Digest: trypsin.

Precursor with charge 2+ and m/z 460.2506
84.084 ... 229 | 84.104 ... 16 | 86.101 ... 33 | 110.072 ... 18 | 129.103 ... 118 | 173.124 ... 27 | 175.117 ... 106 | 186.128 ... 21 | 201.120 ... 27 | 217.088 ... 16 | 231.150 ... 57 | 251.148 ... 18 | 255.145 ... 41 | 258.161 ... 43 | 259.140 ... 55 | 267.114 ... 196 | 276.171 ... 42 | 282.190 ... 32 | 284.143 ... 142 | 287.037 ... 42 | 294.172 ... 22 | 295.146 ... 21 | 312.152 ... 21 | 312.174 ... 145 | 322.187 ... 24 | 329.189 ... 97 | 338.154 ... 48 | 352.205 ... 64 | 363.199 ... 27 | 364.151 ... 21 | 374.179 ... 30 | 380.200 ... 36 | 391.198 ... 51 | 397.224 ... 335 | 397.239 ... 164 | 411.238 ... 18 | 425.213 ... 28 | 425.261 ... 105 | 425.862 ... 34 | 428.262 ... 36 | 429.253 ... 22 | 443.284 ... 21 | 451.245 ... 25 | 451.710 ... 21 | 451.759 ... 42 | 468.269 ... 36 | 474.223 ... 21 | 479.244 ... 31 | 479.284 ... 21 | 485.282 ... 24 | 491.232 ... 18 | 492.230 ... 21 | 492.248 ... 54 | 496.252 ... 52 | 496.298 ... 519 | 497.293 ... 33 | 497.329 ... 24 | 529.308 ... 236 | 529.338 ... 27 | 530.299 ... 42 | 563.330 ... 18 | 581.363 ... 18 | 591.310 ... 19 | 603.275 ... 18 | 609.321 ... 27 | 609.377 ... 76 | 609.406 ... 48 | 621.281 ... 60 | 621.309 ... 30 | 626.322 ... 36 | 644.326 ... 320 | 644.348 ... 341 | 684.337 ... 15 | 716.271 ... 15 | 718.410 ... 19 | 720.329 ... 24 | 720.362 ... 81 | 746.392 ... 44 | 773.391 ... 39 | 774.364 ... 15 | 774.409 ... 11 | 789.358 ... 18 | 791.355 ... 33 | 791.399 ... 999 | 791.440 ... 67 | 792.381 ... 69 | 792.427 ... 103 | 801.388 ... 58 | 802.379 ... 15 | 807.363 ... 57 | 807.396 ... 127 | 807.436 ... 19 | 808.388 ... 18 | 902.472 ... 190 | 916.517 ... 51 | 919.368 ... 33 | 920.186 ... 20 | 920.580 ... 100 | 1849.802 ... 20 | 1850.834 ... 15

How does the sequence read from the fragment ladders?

For precursor m/z 460.2506 and charge 2+: neutral mass 918.487 Da.

y ladder as read from the C-terminus, with water plus a proton (19.018) as the base:
y1 175.117: +156.099 = R
y3 329.189: +154.072 = perhaps G + P (order unknown)
y4 428.262: +99.073 = V
y5 529.308: +101.046 = T
y6 644.326: +115.018 = D
y7 791.399: +147.073 = F
Remaining mass between the last y ion and MH+: 128.09 = K

Reading from the N-terminal end, the b series starts at a proton (1.007):
b2 276.171: +275.164 = perhaps F + K (order unknown)
b3 391.198: +115.027 = D
b4 492.248: +101.050 = T
b5 591.310: +99.062 = V
Beyond the last b ion, up to the whole peptide (MH+, less water): 310.17 = residues left unassigned

From these steps alone: KFDTV[154.072]R.

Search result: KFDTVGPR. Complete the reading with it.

- GP: calculated 154.074, observed 154.072
Whole peptide: calculated 918.492 Da, measured 918.487.

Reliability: confident, 99%
Fragment assignments: 791.399 -> y7, 644.326 -> y6, 529.308 -> y5, 175.117 -> y1, 329.189 -> y3, 259.140 -> b2-NH3, 492.248 -> b4, 391.198 -> b3, 258.161 -> b2-H2O, 276.171 -> b2, 255.145 -> y2-NH3, 773.391 -> y7-H2O, 428.262 -> y4, 626.322 -> y6-H2O, 363.199 -> a3, 451.245 -> p-H2O++, 364.151 -> internal FDT, 591.310 -> b5, 411.238 -> y4-NH3, 774.364 -> y7-NH3